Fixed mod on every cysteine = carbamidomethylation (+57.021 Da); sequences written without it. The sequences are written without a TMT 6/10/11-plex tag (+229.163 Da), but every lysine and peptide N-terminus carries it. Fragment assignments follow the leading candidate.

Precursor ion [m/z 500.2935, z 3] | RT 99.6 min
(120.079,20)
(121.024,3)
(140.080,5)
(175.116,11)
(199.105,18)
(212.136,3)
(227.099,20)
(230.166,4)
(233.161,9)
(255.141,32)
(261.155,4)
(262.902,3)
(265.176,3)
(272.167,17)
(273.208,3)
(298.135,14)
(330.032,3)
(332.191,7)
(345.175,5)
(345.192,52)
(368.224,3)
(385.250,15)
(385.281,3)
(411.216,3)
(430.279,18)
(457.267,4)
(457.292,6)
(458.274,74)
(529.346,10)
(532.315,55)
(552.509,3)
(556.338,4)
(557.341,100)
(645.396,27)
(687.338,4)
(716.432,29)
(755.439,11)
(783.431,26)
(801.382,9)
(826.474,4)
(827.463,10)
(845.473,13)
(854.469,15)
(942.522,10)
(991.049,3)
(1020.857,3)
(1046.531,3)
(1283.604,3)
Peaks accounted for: 120.079 (F immonium), 175.116 (y1), 199.105 (int(PE-CO)), 227.099 (int(PE)), 230.166 (tag ion), 233.161 (int(LF-CO)), 255.141 (y2-NH3), 261.155 (int(LF)), 272.167 (y2), 298.135 (int(PEA)), 332.191 (int(ALF)), 345.192 (b1), 368.224 (y3-NH3), 385.250 (y3), 411.216 (int(PEAL)), 430.279 (a2), 458.274 (b2), 529.346 (a3), 532.315 (y4), 557.341 (b3), 645.396 (y5), 716.432 (y6), 755.439 (a5), 783.431 (b5), 826.474 (a6), 827.463 (y7-H2O), 845.473 (y7), 854.469 (b6), 942.522 (y8)
Candidates:
  DIVPEALFLPR (99%)
Mods: only the fixed ones; Elemental formula: C68[13C]4H116N15[15N]O18; Monoisotopic mass: 1497.8758 Da; Precursor error: -11.4 ppm; Bonds covered: 10 of 10; Measured neutral mass: 1497.859 Da; Order not fixed by the main ion series: none

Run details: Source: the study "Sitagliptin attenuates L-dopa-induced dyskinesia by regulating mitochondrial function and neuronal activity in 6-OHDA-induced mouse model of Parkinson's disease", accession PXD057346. Taxon: Mus musculus. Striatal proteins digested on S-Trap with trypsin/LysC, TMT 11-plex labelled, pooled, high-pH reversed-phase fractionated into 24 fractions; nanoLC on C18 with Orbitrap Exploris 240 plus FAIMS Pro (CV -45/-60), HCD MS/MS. The proteins were cleaved with trypsin. Spectra were recorded on Orbitrap Exploris 240 using HCD fragmentation.